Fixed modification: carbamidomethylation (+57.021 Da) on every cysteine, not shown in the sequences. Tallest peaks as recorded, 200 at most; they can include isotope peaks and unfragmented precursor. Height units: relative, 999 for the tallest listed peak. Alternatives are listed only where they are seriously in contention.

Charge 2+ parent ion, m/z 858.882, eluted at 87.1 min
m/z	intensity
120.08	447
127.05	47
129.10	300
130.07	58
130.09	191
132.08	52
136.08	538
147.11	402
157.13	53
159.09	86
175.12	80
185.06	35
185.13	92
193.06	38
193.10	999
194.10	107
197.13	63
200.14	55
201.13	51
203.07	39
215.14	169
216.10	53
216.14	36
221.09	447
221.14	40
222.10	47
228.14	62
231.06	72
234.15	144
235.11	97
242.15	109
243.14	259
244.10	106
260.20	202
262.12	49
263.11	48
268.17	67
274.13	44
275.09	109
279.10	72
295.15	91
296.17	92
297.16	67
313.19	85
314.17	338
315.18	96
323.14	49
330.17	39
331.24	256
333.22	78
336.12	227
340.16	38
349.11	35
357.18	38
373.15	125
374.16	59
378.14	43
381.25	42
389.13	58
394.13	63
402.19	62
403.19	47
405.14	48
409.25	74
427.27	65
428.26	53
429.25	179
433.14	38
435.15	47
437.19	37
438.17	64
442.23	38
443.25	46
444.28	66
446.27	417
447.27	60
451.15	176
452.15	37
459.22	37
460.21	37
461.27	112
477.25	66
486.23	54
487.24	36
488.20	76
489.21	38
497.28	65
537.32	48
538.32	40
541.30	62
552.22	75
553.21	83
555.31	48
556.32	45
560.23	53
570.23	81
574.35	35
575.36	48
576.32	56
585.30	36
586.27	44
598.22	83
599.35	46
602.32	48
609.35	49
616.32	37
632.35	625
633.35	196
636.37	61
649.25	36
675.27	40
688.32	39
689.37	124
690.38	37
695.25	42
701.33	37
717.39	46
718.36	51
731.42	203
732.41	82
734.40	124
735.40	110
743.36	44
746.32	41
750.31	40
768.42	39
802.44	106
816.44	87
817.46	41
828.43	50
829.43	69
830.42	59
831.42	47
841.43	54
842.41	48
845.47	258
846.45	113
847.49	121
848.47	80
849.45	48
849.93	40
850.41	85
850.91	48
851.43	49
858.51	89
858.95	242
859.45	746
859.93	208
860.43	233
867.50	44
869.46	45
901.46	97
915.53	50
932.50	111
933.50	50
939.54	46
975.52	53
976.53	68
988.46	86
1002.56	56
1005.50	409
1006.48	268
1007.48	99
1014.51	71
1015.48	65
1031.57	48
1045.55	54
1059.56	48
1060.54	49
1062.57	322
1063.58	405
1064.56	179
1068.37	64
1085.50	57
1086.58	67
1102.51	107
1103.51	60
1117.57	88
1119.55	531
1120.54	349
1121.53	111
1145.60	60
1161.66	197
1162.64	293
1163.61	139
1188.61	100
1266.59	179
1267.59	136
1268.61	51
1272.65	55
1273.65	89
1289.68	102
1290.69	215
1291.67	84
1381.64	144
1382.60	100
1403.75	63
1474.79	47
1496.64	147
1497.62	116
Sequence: GYDDFNCNVWDALK, probability 99%
Modifications: only the fixed ones
Calculated monoisotopic mass: 1715.7250 Da
Explained intensity: 41%
Backbone bonds with an ion: 12 of 13
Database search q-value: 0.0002
Protein: Guanine nucleotide-binding protein G(I)/G(S)/G(T) subunit beta-1 (GNB1, P62873)
Species: Homo sapiens
Termini: one end was not made by the enzyme
Stretches of unproven order: G1-Y2
Annotation: imm F at 120.08, y(1)-H2O+ at 129.10, y(1)-NH3+ at 130.09, imm Y at 136.08, y(1)+ at 147.11, internal-AL-CO at 157.13, imm W at 159.09, internal-AL at 185.13, a(2)+ at 193.10, a(2)+ iso1 at 194.10, internal-DD-CO at 203.07, b(2)+ at 221.09, b(2)+ iso1 at 222.10, internal-DD at 231.06, internal-DF-CO at 235.11, y(2)+ at 260.20, internal-FN at 262.12, internal-DF at 263.11, internal-YD at 279.10, y(3)+ at 331.24, b(3)+ at 336.12, internal-WDA at 373.15, internal-CNV at 374.16, internal-YDD at 394.13, y(4)-H2O+ at 428.26, b(4)-H2O+ at 433.14, y(4)+ at 446.27, y(4)+ iso1 at 447.27, b(4)+ at 451.15, b(4)+ iso1 at 452.15, internal-NCNV at 488.20, internal-CNVW at 560.23, b(5)+ at 598.22, y(5)+ at 632.35, y(5)+ iso1 at 633.35, b(6)-NH3+ at 695.25, y(6)+ at 731.42, y(7)-NH3+ at 828.43, y(7)+ at 845.47, y(8)-NH3+ at 988.46, y(8)+ at 1005.50, b(9)-NH3+ at 1068.37, y(9)-NH3+ at 1102.51, y(9)-NH3+ iso1 at 1103.51, y(9)+ at 1119.55, y(10)+ at 1266.59, y(10)+ iso1 at 1267.59, y(11)+ at 1381.64

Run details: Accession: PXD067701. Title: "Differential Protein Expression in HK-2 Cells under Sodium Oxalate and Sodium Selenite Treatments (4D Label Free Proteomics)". Sample from Homo sapiens. Digestion: trypsin. Run on Q Exactive, fragmented with HCD.